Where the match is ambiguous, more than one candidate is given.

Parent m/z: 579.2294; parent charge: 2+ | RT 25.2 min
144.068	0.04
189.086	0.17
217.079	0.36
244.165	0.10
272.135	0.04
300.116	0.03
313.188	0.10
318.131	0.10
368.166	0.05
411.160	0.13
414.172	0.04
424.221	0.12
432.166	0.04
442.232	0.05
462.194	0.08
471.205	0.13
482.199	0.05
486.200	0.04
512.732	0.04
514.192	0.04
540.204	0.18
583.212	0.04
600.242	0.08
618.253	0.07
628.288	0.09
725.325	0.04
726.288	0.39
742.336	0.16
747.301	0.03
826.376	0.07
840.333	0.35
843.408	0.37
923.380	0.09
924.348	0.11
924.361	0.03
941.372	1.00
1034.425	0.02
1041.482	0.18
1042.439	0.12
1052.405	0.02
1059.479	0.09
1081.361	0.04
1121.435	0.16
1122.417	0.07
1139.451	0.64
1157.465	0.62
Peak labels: 189.086 = a2, 217.079 = b2, 244.165 = y2, 300.116 = b3-H2O, 313.188 = y3-H3PO4, 318.131 = b3, 411.160 = y3, 432.166 = b4, 442.232 = y4-H3PO4, 462.194 = y7-H2O++, 540.204 = y4, 600.242 = b5-H2O, 618.253 = b5, 726.288 = y5, 747.301 = b6, 840.333 = y6, 843.408 = y7-H3PO4, 923.380 = y7-H2O, 924.348 = y7-NH3, 941.372 = y7, 1052.405 = y8-H2O
Rank 1: SETNWES(+79.97)PK
Certainty: 0.99
Formula: C46H69N12O21P
Calculated mass: 1156.4438 Da
Matched intensity: 57%
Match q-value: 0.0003
Stretches of unproven order: S1-E2, P8-K9

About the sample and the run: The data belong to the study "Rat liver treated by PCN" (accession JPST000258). Sample organism: Rattus rattus. Proteins were digested with trypsin. Spectrometer: TripleTOF 5600.